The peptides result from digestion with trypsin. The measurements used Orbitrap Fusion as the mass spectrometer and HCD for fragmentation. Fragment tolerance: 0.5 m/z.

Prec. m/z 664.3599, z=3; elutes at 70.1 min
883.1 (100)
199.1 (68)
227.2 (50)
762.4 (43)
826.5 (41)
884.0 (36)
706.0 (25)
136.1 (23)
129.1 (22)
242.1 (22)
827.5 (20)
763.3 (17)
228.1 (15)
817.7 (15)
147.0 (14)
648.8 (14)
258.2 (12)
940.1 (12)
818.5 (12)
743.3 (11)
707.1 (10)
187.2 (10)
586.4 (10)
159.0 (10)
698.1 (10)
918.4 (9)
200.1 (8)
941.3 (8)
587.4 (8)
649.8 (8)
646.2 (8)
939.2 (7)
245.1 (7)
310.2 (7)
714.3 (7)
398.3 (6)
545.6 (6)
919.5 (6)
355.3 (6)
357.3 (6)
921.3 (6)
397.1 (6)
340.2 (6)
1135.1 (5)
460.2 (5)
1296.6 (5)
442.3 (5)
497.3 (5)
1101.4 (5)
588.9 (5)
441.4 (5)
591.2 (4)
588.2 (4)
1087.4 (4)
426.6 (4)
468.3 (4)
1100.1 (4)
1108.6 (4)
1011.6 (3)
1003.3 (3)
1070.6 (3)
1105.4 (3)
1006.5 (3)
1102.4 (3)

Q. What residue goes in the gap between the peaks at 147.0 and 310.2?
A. The gap amounts to 163.2; the matching residue is tyrosine (Y) at residue mass 163.1.

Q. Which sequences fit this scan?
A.
- LLLQINPERELGSMSYK - secure

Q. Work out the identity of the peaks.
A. 129.1 y1-H2O | 136.1 imm(Y) | 147.0 y1 | 199.1 a2 | 227.2 b2 | 310.2 y2 | 340.2 b3 | 397.1 y3 | 468.3 b4 | 648.8 y11++ | 706.0 y12++ | 762.4 y13++ | 817.7 y14-H2O++ | 826.5 y14++ | 883.1 y15++ | 921.3 b8 | 1070.6 y9 | 1296.6 y11

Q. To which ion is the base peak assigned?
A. The m/z 883.1 peak is y15++, meaning the last 15 residues (LQINPERELGSMSYK), charge 2+.

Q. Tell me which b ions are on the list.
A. b2, b3, b4 and b8.

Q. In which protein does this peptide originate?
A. Huntingtin (HTT, P42858), residues 2597 to 2613.

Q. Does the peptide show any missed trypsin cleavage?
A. n = 1; after R9.